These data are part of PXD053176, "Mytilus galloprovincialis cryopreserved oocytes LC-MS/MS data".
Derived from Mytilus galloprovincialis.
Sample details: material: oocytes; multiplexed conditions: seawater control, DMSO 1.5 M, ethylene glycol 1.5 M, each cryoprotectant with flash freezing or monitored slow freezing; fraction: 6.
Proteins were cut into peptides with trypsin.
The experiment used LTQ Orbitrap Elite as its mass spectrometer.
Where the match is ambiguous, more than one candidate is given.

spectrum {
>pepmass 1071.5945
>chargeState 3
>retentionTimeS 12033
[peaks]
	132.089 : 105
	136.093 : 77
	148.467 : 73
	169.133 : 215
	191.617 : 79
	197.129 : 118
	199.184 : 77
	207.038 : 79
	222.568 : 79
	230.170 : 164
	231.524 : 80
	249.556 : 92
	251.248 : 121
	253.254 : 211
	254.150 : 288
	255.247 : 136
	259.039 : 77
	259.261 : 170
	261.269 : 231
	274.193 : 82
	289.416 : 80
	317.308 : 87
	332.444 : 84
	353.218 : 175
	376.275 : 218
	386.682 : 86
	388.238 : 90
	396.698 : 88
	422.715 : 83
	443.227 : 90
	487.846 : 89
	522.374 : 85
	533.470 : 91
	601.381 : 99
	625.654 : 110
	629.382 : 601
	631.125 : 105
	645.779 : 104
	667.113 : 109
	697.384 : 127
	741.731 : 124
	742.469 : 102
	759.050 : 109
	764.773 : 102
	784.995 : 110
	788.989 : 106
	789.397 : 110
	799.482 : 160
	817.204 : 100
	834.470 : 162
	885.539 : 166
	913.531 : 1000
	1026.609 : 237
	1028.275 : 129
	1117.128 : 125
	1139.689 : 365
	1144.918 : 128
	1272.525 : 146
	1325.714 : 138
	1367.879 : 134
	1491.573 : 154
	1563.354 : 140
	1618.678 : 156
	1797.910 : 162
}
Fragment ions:
  376.28 y1
  834.47 y5
  388.24 b2
  629.38 b4
  742.47 b5
  799.48 b6
  913.53 b7
  1026.61 b8
  1139.69 b9
  601.38 a4
  254.15 internal PVG
  353.22 internal PVGV
  230.17 cleaved tag
Interpretation: [TMT6plex]-ASLQIGNILPVGVMPEGTIVC[Carbamidomethyl]SLEEK[TMT6plex]
Chance of being right: 0.90
Next best: none found
Monoisotopic mass: 3211.7602 Da; Matched intensity: 38%; Bonds covered: 9 of 25; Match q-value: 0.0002; Neutral mass: 3211.762 Da; Order not fixed by the main ion series: A1-S2, L3-Q4, P10-C21, S22-E25